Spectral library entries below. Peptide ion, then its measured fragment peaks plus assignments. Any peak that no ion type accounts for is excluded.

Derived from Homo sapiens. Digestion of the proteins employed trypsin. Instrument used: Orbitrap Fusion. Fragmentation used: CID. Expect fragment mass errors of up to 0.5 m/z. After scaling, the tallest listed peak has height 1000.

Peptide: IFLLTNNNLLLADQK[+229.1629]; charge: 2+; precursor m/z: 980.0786
Masse 374.20, Int. 106 (b3)
Masse 376.16, Int. 180 (y1)
Masse 487.29, Int. 127 (b4)
Masse 504.24, Int. 338 (y2)
Masse 619.28, Int. 659 (y3)
Masse 690.38, Int. 960 (y4)
Masse 736.73, Int. 77 (y11^2)
Masse 784.58, Int. 113 (y12-H2O^2)
Masse 793.35, Int. 165 (y12^2)
Masse 803.42, Int. 1000 (y5)
Masse 850.07, Int. 211 (y13^2)
Masse 916.44, Int. 856 (y6)
Masse 917.56, Int. 141 (y6 13C)
Masse 930.53, Int. 101 (b8)
Masse 971.22, Int. 399 (precursor-H2O^2)
Masse 1026.46, Int. 291 (b9-NH3)
Masse 1029.66, Int. 263 (y7)
Masse 1043.54, Int. 332 (b9)
Masse 1044.63, Int. 74 (b9 13C)
Masse 1143.75, Int. 403 (y8)
Masse 1156.55, Int. 344 (b10)
Masse 1252.68, Int. 379 (b11-NH3)
Masse 1257.70, Int. 290 (y9)
Masse 1269.68, Int. 424 (b11)
Masse 1323.65, Int. 255 (b12-NH3)
Masse 1340.69, Int. 331 (b12)
Masse 1371.65, Int. 470 (y10)
Masse 1455.71, Int. 186 (b13)
Masse 1472.75, Int. 361 (y11)
Masse 1583.84, Int. 292 (b14)
Masse 1585.73, Int. 83 (y12)
Certainty: 0.99

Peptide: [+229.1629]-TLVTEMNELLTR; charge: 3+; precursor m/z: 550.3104
Masse 276.08, Int. 487 (y2)
Masse 389.24, Int. 477 (y3)
Masse 452.88, Int. 153 (b6^2)
Masse 502.23, Int. 298 (y4)
Masse 543.26, Int. 322 (b3)
Masse 544.40, Int. 787 (precursor-H2O^3)
Masse 574.23, Int. 598 (b8^2)
Masse 621.92, Int. 106 (b9-H2O^2)
Masse 630.70, Int. 1000 (b9^2)
Masse 631.32, Int. 323 (y5)
Masse 644.24, Int. 86 (b4)
Masse 678.41, Int. 174 (b10-H2O^2)
Masse 687.42, Int. 780 (b10^2)
Masse 737.80, Int. 424 (b11^2)
Masse 745.39, Int. 472 (y6)
Masse 746.35, Int. 125 (y6 13C)
Masse 773.40, Int. 485 (b5)
Masse 876.42, Int. 137 (y7)
Masse 904.46, Int. 129 (b6)
Certainty: 0.99

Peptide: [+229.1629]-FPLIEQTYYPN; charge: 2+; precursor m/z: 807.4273
Masse 230.12, Int. 60 (y2)
Masse 376.18, Int. 27 (y3-NH3)
Masse 377.15, Int. 32 (b1)
Masse 393.07, Int. 141 (y3)
Masse 657.24, Int. 25 (y5)
Masse 700.49, Int. 34 (b4)
Masse 785.47, Int. 30 (y6)
Masse 829.30, Int. 20 (b5)
Masse 940.49, Int. 20 (b6-NH3)
Masse 957.52, Int. 104 (b6)
Masse 1058.57, Int. 31 (b7)
Masse 1221.56, Int. 312 (b8)
Masse 1222.51, Int. 29 (b8 13C)
Masse 1237.57, Int. 35 (y10)
Masse 1384.66, Int. 1000 (b9)
Masse 1385.61, Int. 87 (b9 13C)
Certainty: 0.99

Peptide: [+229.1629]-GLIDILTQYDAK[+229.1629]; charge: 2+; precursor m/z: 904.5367
Masse 376.16, Int. 903 (y1)
Masse 447.19, Int. 777 (y2)
Masse 628.32, Int. 756 (b4)
Masse 725.49, Int. 503 (y4)
Masse 741.36, Int. 310 (b5)
Masse 854.58, Int. 303 (b6)
Masse 895.49, Int. 507 (precursor-H2O^2)
Masse 954.52, Int. 390 (y6)
Masse 1065.59, Int. 193 (b8-H2O)
Masse 1067.52, Int. 255 (y7)
Masse 1083.46, Int. 444 (b8)
Masse 1180.54, Int. 455 (y8)
Masse 1295.70, Int. 316 (y9)
Masse 1361.65, Int. 812 (b10)
Masse 1432.63, Int. 1000 (b11)
Certainty: 0.99

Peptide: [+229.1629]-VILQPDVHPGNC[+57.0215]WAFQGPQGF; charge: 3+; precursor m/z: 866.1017
Masse 448.20, Int. 59 (y4)
Masse 505.22, Int. 232 (y5)
Masse 506.16, Int. 106 (y5 13C)
Masse 616.24, Int. 39 (y6-NH3)
Masse 633.27, Int. 147 (y6)
Masse 683.39, Int. 65 (b4)
Masse 684.56, Int. 29 (b4 13C)
Masse 700.33, Int. 28 (b11^2)
Masse 780.27, Int. 154 (y7)
Masse 802.03, Int. 56 (y14^2)
Masse 851.38, Int. 131 (y8)
Masse 852.33, Int. 70 (y8 13C)
Masse 873.65, Int. 68 (b13^2)
Masse 895.48, Int. 44 (b6)
Masse 909.23, Int. 511 (b14^2 or y16^2)
Masse 982.80, Int. 545 (b15^2)
Masse 1046.86, Int. 1000 (b16^2)
Certainty: 0.99